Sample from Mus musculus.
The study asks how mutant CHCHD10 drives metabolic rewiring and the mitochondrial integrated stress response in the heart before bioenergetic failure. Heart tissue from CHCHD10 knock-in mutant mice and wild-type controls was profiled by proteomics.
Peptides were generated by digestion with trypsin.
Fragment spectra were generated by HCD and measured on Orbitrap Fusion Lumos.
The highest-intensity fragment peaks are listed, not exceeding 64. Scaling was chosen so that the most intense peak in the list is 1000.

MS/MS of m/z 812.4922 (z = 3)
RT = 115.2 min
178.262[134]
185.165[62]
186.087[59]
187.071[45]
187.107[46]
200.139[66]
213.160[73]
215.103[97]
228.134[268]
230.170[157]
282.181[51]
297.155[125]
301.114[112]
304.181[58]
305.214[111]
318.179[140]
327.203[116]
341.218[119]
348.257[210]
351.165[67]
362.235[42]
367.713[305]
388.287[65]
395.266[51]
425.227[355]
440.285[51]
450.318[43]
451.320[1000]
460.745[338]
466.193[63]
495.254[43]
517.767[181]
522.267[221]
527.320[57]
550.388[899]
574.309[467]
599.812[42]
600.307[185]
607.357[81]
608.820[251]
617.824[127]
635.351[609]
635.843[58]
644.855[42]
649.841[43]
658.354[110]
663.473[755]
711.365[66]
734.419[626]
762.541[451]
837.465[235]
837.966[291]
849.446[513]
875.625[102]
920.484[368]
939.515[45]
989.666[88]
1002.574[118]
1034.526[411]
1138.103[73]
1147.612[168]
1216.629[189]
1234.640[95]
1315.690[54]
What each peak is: y1 +K[TMTpro] = 451.320, y2 +V = 550.388, y3 +I = 663.473, y4 +V = 762.541, y5 +L = 875.625, y6 +N = 989.666, b1 +[TMTpro]-G = 362.235, b2 +C[Carbamidomethyl] = 522.267, b3 +I = 635.351, b4 +V = 734.419, b5 +D = 849.446, b6 +A = 920.484, b7 +N = 1034.526, b8 +L = 1147.612, b9 +S = 1234.640, b9-H2O = 1216.629, b10-H2O = 1315.690, a3 = 607.357, internal IV-CO = 185.165, internal AN = 186.087, internal DA = 187.071, internal SV = 187.107, internal NL-CO = 200.139, internal IV = 213.160, internal VD = 215.103, internal NL = 228.134, internal DAN = 301.114, internal VLN = 327.203, internal LNL = 341.218, internal VLNL = 440.285, cleaved tag = 305.214
Best candidate: [TMTpro]-GC[Carbamidomethyl]IVDANLSVLNLVIVK[TMTpro] (confidence 99%)
Calculated monoisotopic mass: 2434.4478 Da
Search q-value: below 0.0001
Measured neutral mass: 2434.455 Da